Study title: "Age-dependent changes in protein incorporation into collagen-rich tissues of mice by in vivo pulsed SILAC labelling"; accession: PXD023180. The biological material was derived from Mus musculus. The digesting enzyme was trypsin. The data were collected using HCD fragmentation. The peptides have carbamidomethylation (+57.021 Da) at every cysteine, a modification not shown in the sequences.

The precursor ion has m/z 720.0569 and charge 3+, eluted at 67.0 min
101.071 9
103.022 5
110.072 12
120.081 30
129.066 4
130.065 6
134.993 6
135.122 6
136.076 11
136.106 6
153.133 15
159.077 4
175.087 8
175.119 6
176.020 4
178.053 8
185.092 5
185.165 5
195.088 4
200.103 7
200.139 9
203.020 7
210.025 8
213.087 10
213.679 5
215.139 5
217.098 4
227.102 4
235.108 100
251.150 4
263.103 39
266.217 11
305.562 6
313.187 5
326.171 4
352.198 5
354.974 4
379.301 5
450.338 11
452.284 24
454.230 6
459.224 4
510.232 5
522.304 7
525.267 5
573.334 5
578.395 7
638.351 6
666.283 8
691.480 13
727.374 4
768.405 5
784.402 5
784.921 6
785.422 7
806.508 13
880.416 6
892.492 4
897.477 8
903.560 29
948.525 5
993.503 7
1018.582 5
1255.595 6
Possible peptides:
  DFLTLHGLQDDPDLQALLK(+6.02), probability 0.99
Calculated mass: 2157.1413 Da
Intensity explained: 73%
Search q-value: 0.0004
Protein: 1-phosphatidylinositol 4,5-bisphosphate phosphodiesterase delta-1 (Plcd1, Q8R3B1)
Position in protein: 6-24
Neutral mass: 2157.149 Da
Order taken from the database: D1-F2, L3-L5, Q9-D10
Annotated peaks: imm(Q) (101.07), imm(H) (110.07), imm(F) (120.08), y(1)-H2O (135.12), y(1)-NH3 (136.11), y(1) (153.13), DP-CO internal (185.09), HG internal (195.09), QA internal (200.10), DP internal (213.09), LT internal (215.14), a(2) (235.11), LH internal (251.15), b(2) (263.10), y(2) (266.22), LQA internal (313.19), PDL internal (326.17), TLH internal (352.20), y(3) (379.30), y(4) (450.34), y(8) 2+ (452.28), PDLQ internal (454.23), b(4)-H2O (459.22), PDLQA internal (525.27), y(5) (578.40), PDLQAL internal (638.35), y(6) (691.48), b(6) (727.37), b(7) (784.40), y(14) 2+ (784.92), y(14) 2+ iso1 (785.42), y(7) (806.51), b(8) (897.48), y(8) (903.56), y(17) 2+ (948.53), y(9) (1018.58), b(11) (1255.60)